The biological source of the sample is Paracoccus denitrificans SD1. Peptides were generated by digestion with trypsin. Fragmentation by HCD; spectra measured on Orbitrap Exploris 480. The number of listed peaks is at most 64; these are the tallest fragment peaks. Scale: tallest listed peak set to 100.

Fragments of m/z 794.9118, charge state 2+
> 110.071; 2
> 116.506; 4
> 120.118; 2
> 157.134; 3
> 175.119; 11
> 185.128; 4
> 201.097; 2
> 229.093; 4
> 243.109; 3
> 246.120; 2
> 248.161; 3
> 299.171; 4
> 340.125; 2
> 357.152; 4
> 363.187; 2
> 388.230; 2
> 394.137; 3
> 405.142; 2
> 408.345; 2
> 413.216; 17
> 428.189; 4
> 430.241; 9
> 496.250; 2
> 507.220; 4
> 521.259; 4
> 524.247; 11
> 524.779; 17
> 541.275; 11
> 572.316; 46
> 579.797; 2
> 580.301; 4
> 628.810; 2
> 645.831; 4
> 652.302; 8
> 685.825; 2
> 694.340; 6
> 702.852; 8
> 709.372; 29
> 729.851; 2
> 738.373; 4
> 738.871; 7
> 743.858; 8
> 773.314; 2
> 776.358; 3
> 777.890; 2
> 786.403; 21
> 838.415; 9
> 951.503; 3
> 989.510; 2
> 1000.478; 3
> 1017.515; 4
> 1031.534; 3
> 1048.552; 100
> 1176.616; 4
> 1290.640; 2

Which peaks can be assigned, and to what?
y(1) +R at 175.119, y(3) +NV at 388.230, y(5) +PS at 572.316, y(6) +H at 709.372, y(7) +E at 838.415, y(8) +L at 951.503, y(9) +P at 1048.552, y(9)²⁺ at 524.779, y(10) +Q at 1176.616, y(11) +N at 1290.640, y(11)²⁺ at 645.831, y(12)²⁺ +N at 702.852, y(13)²⁺ +A at 738.373, b(2) +IA at 185.128, b(3) +N at 299.171, b(4) +N at 413.216, b(5) +Q at 541.275, b(9) at 1017.515, y(9)-NH3 at 1031.534, y(10)-H2O²⁺ at 579.797, y(10)-NH3²⁺ at 580.301, y(12)-NH3²⁺ at 694.340, y(13)-NH3²⁺ at 729.851, b(5)-NH3 at 524.247, b(9)-NH3 at 1000.478, a(2) at 157.134, a(9) at 989.510, prec-NH3²⁺ at 786.403, internal NN-CO at 201.097, internal NN at 229.093, internal NQ at 243.109, internal NNQ at 357.152, internal ANNQ at 428.189, imm(H) at 110.071, y(13)²⁺ 13C at 738.871

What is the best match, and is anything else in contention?
IANNQPLEHPSNVR (0.99)

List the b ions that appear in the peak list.
b2, b3, b4, b5 and b9.